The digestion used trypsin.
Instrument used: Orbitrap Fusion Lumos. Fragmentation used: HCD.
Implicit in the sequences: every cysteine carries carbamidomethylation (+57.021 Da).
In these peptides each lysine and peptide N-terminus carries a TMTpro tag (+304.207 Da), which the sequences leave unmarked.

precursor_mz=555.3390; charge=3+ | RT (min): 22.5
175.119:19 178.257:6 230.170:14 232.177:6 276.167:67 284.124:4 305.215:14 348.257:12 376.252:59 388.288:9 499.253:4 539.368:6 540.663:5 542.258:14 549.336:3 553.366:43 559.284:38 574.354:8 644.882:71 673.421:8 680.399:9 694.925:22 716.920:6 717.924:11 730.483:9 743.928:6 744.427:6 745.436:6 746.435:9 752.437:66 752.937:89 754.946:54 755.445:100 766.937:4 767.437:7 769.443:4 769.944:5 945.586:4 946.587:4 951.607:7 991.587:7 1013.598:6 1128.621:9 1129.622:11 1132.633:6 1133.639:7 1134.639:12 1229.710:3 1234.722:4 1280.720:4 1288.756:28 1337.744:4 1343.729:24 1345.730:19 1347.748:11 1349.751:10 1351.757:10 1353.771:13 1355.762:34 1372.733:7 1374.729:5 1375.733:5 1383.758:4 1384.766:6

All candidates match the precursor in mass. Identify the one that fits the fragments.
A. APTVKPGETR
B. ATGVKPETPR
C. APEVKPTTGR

The peptide is APTVKPGETR (A).

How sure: high
Labelled peaks: y1 175.119, y2 276.167, y5 559.284, y6 991.587, y9 1288.756, y9++ 644.882, b1 376.252, b3 574.354, b4 673.421, b5++ 553.366, b8++ 694.925, y5-NH3 542.258, a1 348.257, precursor-H2O+++ 549.336, internal-PGE 284.124, internal-PTVK 730.483, whole tag 305.215